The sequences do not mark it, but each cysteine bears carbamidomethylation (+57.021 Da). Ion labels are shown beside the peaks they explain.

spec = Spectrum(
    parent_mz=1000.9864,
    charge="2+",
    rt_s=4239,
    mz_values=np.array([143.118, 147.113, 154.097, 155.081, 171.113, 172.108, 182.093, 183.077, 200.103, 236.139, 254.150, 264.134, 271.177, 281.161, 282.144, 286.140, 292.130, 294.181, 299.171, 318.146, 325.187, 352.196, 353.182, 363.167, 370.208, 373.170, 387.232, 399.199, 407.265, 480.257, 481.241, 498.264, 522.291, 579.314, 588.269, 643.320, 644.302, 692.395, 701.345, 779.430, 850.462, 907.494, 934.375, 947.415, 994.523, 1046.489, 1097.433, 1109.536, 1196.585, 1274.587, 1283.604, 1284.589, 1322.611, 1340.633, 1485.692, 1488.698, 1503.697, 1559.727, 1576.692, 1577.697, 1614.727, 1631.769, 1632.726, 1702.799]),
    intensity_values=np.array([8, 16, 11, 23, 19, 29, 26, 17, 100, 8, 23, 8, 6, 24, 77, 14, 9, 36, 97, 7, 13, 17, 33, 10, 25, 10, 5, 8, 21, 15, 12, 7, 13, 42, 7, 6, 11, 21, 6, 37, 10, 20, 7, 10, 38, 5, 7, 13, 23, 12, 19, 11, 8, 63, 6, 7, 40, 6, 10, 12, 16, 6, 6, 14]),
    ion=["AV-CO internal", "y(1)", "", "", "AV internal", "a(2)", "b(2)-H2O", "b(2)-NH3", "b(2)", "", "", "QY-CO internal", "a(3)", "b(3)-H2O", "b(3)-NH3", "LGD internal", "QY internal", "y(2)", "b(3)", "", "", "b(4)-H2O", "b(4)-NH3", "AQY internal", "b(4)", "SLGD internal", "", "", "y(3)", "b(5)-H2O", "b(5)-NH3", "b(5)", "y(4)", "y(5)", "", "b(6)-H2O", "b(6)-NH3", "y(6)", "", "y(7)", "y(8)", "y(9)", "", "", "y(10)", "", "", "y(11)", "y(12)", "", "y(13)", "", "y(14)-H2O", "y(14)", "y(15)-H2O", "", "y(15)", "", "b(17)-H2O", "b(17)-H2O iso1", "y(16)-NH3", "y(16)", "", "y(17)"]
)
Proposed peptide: QAVAQYGSSDSGASLGDIFK [99%]
Mods: none; Monoisotopic mass: 1999.9487 Da; Cleavages seen: 18 of 19; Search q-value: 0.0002; Protein match: 30S ribosomal protein S1 (rpsA, N0B8L6); Neutral mass: 1999.958 Da; Order not fixed by the main ion series: Q1-A2

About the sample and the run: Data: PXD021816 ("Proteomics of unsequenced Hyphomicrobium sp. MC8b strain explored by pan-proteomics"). The sample originates from Hyphomicrobium sp. MC8b. Differential label-free shotgun proteomics of the unsequenced dichloromethane-degrading bacterium Hyphomicrobium sp. MC8b grown with dichloromethane or methanol as sole carbon source (five biological replicates each in the study), searched against a pan-proteome database of 13 Hyphomicrobium genomes. The aim was to identify proteins needed for dichloromethane degradation, notably the DcmA dehalogenase. Peptides were produced with trypsin as the protease. Mass spectrometer: Q Exactive HF.